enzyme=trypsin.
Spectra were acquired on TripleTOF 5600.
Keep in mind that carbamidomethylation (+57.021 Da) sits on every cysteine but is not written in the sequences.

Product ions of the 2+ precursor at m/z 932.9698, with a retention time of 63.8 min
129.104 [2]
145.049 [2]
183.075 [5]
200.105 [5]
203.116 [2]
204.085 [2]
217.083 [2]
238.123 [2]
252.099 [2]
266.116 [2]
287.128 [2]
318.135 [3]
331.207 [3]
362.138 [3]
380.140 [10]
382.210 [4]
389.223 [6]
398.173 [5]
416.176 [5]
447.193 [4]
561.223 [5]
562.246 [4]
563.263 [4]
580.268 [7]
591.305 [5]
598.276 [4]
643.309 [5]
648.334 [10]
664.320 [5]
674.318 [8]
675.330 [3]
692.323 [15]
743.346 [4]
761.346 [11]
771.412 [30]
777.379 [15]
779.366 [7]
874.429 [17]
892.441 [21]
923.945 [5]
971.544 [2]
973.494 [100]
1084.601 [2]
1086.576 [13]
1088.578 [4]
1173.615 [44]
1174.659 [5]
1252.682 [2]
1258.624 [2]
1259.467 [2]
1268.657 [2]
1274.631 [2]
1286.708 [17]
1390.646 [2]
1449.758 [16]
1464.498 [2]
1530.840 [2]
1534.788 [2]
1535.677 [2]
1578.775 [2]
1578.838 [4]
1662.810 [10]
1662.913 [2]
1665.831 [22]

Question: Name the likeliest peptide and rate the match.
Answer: AQSEYISIPVEGPYKPS (0.99)

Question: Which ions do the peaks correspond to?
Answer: b2-NH3 (183.08); b2 (200.11); int. SE (217.08); b4-H2O (398.17); b4 (416.18); b5-H2O (561.22); y5 (591.31); int. PVEGPY (643.31); y6 (648.33); b6-H2O (674.32); b6 (692.32); b7-H2O (761.35); y7 (777.38); b7 (779.37); b8-H2O (874.43); b8 (892.44); y9 (973.49); y10 (1086.58); b10 (1088.58); y11 (1173.62); b12 (1274.63); y12 (1286.71); y13 (1449.76); y14 (1578.78); b15 (1662.81); y15 (1665.83)